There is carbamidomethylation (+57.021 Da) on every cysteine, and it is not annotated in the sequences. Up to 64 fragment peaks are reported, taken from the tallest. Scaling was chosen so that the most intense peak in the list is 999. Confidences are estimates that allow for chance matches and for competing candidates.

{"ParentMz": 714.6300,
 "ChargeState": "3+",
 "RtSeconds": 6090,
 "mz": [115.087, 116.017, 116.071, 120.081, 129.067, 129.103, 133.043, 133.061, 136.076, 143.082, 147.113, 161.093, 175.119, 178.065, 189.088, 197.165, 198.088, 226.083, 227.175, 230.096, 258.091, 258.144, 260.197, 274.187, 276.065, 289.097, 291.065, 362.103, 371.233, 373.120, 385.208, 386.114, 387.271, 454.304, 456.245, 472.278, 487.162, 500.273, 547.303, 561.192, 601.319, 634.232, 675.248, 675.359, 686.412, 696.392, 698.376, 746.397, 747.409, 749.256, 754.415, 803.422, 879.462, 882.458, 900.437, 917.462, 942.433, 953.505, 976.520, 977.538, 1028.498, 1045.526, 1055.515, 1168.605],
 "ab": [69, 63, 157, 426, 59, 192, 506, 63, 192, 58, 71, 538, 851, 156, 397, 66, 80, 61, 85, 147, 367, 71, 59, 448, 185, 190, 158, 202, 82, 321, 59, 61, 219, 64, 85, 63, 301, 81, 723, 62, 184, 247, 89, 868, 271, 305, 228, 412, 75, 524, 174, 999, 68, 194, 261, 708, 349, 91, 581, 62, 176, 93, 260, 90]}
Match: TSPCDNFDCQNGAQCIVR
Est. probability: 99%
Not ruled out: none
Chemical formula: C84H132N28O32S3 | Monoisotopic mass: 2140.8725 Da | Bonds covered: 12 of 17 | Source protein: Slit homolog 2 protein (SLIT2, O94813) | Measured neutral mass: 2140.868 Da
Fragment matches:
y7 803.422
y5 675.359
y1 175.119
y4 547.303
y8 917.462
a2 161.093
PCDNFD internal 749.256
C(cam) immonium 133.043
y2 274.187
F immonium 120.081
y6 746.397
b2 189.088
PC internal 258.091
PCD internal 373.120
PCDN internal 487.162
y8-NH3 900.437
PCDNF internal 634.232
y3 387.271
CQ internal 289.097
CD internal 276.065
y9-NH3 1028.498
PC-CO internal 230.096
y9 1045.526
b6 675.248
a3 258.144
b5 561.192
GA internal 129.067

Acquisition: Sample organism: Homo sapiens. Sample conditions: strain: HEK293T; material: cells; method: Q Exactive, data-dependent MS/MS. The digesting enzyme was trypsin. Tandem mass spectra were obtained by HCD.